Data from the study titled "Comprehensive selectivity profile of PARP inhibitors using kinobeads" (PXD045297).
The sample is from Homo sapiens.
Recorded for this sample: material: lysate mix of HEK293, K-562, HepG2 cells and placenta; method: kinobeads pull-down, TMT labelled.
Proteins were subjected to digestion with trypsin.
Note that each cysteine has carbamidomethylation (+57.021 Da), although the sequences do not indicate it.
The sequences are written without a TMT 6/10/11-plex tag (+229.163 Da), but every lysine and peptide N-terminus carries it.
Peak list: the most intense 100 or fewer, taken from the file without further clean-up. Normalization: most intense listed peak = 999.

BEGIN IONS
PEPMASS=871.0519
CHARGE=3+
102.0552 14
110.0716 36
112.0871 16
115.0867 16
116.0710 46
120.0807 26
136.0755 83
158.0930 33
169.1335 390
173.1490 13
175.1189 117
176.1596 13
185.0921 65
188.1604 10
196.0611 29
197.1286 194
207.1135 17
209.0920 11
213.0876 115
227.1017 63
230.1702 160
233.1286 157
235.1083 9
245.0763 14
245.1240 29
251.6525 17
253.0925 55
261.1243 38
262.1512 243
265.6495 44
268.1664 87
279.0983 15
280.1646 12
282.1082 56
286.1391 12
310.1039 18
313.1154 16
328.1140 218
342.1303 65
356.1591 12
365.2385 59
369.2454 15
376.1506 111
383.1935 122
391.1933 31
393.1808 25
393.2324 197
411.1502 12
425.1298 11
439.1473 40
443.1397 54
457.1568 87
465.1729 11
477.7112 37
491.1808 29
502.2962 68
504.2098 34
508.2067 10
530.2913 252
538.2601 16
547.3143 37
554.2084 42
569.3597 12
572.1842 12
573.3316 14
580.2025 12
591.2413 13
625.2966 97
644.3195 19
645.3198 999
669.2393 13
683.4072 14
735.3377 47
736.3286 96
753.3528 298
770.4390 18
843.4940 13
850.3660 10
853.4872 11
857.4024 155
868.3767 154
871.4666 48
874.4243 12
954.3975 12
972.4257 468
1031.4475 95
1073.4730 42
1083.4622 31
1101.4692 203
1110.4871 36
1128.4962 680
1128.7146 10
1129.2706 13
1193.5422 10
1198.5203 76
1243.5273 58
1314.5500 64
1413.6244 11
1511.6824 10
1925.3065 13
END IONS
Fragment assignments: y1 +R = 175.1189, y2 +S = 262.1512, y3 +E = 391.1933, y4 +F = 538.2601, y5 +S = 625.2966, y6 +Q = 753.3528, y7 +D = 868.3767, y8 +Y = 1031.4475, y9 +P = 1128.4962, y10 +D = 1243.5273, y11 +A = 1314.5500, y12 +V = 1413.6244, b1 +Y = 393.2324, b2 +H = 530.2913, b2++ = 265.6495, b3 +D = 645.3198, b5 +PD = 857.4024, b6 +D = 972.4257, b7 +E = 1101.4692, b8 +P = 1198.5203, y1-NH3 = 158.0930, y2-NH3 = 245.1240, y4-NH3++ = 261.1243, y6-H2O = 735.3377, y6-NH3 = 736.3286, y7-H2O = 850.3660, y9-H2O = 1110.4871, b6-H2O++ = 477.7112, b7-H2O = 1083.4622, a1 = 365.2385, a2 = 502.2962, a7 = 1073.4730, int PV-CO = 169.1335, int DP-CO = 185.0921, int PV = 197.1286, int SF-CO = 207.1135, int EP-H2O = 209.0920, int DP = 213.0876, int EP = 227.1017, int SF = 235.1083, int DE = 245.0763, int HD = 253.0925, int PVA = 268.1664, int YD = 279.0983, int VAD = 286.1391, int DPD = 328.1140, int DEP = 342.1303, int DPY = 376.1506, int PVAD = 383.1935, int DPDD = 443.1397, int PDDE = 457.1568, int HDPD = 465.1729, int DPYD = 491.1808, int PYDQ = 504.2098, int PDDEP = 554.2084, int PYDQS = 591.2413, immonium E = 102.0552, immonium H = 110.0716, immonium R-NH3 = 112.0871, immonium F = 120.0807, immonium Y = 136.0755, cleaved tag = 230.1702
Peptide matches: {"YHDPDDEPVADPYDQSFESR": "firm"}
Chemical formula: C111[13C]4H160N27[15N]O42
Mass error: -0.4 ppm
Share of listed intensity explained: 89%
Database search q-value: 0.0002
Neutral mass: 2610.134 Da
Specificity: one end was not made by the enzyme